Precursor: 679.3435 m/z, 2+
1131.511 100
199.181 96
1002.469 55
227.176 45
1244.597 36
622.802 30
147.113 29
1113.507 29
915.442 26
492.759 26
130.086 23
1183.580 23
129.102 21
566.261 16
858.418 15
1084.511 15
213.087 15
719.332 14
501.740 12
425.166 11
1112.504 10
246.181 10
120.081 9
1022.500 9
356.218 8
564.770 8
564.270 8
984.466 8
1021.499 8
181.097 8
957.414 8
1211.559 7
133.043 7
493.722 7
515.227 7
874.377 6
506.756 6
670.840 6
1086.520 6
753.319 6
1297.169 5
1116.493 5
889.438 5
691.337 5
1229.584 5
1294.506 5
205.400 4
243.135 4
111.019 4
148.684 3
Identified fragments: none
Peptide: no peptide assigned

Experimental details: In terms of species, the sample is from Homo sapiens. Sample conditions: strain: TC-71; material: extracellular vesicles from cell culture medium; health: Ewing sarcoma; medium: IMDM with 10% vesicle-depleted fetal bovine serum; time: 24 h conditioning; extract: RIPA lysate, tryptic digest. The protease used was trypsin. Source instrument: Q Exactive.